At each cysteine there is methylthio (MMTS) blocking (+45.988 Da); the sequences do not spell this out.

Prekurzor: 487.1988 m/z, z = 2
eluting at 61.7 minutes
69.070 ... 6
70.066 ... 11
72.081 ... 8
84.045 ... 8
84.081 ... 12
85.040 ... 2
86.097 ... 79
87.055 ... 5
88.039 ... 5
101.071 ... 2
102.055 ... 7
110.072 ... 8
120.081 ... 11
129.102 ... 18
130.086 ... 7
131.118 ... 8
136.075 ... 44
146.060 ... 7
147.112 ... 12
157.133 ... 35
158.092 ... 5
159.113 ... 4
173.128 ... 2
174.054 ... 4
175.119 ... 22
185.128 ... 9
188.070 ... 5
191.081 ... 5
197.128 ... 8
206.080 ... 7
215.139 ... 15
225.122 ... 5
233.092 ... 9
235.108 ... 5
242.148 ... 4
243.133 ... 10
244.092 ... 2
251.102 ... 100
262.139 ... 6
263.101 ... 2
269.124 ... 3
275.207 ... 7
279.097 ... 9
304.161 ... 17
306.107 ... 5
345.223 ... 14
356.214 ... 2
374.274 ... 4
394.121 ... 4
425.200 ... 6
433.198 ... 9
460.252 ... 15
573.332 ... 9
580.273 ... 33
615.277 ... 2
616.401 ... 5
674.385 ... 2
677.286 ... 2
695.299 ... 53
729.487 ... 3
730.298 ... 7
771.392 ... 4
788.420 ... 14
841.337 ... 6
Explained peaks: 84.045: E-H2O immonium, 88.039: a1, 102.055: E immonium, 120.081: F immonium, 136.075: Y immonium, 158.092: y1-NH3, 175.119: y1, 235.108: internal DF-CO, 251.102: a2, 263.101: internal DF, 279.097: b2, 304.161: y2, 394.121: b3, 580.273: y4, 677.286: y5-H2O, 695.299: y5, 841.337: y6-NH3
Match: DYDFEER
Estimated probability: 0.99
Modifications: none; Formula: C42H56N10O17; Precursor error: +0.6 ppm; Protein match: Zinc finger matrin-type protein 2 (ZMAT2, Q96NC0); Residues: 139-145; Organism: Homo sapiens; Residues the ladder does not order: D1-Y2, F4-E5

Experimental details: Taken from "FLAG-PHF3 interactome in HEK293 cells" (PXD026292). Material from Homo sapiens was analysed. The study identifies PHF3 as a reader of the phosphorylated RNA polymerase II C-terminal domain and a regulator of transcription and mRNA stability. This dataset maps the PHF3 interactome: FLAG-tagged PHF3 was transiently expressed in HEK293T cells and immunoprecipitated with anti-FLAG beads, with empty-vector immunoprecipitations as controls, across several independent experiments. Experimental condition: strain: HEK293T; material: cells (anti-FLAG immunoprecipitate); time: 48 h after transfection; extract: glycine eluate, trypsin digest. The proteins had been digested by trypsin. Tandem mass spectra were obtained on Q Exactive by means of HCD fragmentation.